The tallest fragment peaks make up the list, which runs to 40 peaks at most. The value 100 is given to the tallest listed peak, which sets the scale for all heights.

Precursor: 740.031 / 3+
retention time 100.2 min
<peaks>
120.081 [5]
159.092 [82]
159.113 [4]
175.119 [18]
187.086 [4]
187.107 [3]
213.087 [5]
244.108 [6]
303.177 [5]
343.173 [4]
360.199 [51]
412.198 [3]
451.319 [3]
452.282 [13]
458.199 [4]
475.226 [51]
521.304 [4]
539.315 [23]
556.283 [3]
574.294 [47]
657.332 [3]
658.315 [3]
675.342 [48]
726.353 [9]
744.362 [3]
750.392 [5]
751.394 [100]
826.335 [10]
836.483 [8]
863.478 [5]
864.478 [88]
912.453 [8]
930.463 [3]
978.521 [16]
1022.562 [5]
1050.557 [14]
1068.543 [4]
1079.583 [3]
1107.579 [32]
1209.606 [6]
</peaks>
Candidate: (tmtpro)-FSPDLWGVSVC(triox)TVDGQR (fairly high, 90%)
Modifications: a TMTpro tag on the N-terminus and trioxidation on C11 | Elemental formula: C90[13C]7H149N23[15N]2O32S | Matched intensity: 90% | Protein match: Glutaminase kidney isoform, mitochondrial (Gls, P13264) | Organism: Rattus norvegicus
Peaks accounted for: b4 = 751.394, b5 = 864.478, imm. W = 159.092, y3 = 360.199, y4 = 475.226, y6 = 675.342, y5 = 574.294, b7 = 1107.579, b2 = 539.315, y1 = 175.119, b6 = 1050.557, b1 = 452.282, y7 = 826.335, a5 = 836.483, int WG = 244.108, y2 = 303.177, imm. F = 120.081, int PD = 213.087, a6 = 1022.562, b2-18 = 521.304, int VS-28 = 159.113, y4-17 = 458.199, y3-17 = 343.173, y6-18 = 657.332, int VS = 187.107, y5-18 = 556.283, y6-17 = 658.315, a7 = 1079.583

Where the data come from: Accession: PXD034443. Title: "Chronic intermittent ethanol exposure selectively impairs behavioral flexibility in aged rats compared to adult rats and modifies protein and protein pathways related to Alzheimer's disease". Taxonomy: Rattus norvegicus. Recorded for this sample: material: hippocampus; time: aged (70 weeks old at start); tmt mix: ethanol gavage and water gavage rats; fraction: 17. Digestion was done with trypsin. Which instrument? Q Exactive HF.